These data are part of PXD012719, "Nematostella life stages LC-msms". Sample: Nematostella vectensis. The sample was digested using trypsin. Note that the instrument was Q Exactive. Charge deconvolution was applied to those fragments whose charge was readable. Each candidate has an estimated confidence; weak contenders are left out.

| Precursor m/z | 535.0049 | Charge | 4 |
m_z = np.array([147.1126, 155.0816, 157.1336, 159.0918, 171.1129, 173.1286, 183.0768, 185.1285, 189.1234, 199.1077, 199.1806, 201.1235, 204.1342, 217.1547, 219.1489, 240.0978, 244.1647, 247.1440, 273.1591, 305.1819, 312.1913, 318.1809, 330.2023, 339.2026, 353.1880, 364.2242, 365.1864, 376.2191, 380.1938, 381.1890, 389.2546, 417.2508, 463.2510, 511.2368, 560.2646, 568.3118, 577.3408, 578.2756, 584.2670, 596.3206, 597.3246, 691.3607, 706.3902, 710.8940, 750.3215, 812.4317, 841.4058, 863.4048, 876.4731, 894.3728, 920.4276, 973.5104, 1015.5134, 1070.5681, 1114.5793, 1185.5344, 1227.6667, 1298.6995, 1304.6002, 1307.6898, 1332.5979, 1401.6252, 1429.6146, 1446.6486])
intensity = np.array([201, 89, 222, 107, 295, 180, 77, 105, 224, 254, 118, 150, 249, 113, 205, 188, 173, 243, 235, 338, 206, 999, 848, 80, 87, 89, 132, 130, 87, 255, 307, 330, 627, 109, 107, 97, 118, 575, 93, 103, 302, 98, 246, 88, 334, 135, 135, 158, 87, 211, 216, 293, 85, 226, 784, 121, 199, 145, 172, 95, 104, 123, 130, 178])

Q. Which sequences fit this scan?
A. SGVHPDWDKYFNIDSATGK, 99%

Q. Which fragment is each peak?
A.
| m/z | ion |
|---|---|
| 147.1126 | y1 |
| 159.0918 | imm. W |
| 204.1342 | y2 |
| 305.1819 | y3 |
| 376.2191 | y4 |
| 381.1890 | b4 |
| 463.2510 | y5 |
| 560.2646 | y6-H2O |
| 578.2756 | y6 |
| 584.2670 | b10-H2O++ |
| 691.3607 | y7 |
| 894.3728 | b8 |
| 1185.5344 | b10 |
| 1304.6002 | a11 |
| 1332.5979 | b11 |
| 1429.6146 | b12-NH3 |
| 1446.6486 | b12 |

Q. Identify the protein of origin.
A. Cadherin 1 (A0A4Y6A8A5), residues 1362 to 1380; the same sequence is also encoded elsewhere (other genes: 1).

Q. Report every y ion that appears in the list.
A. y1, y2, y3, y4, y5, y6 and y7.

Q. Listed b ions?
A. b4, b8, b10, b11 and b12.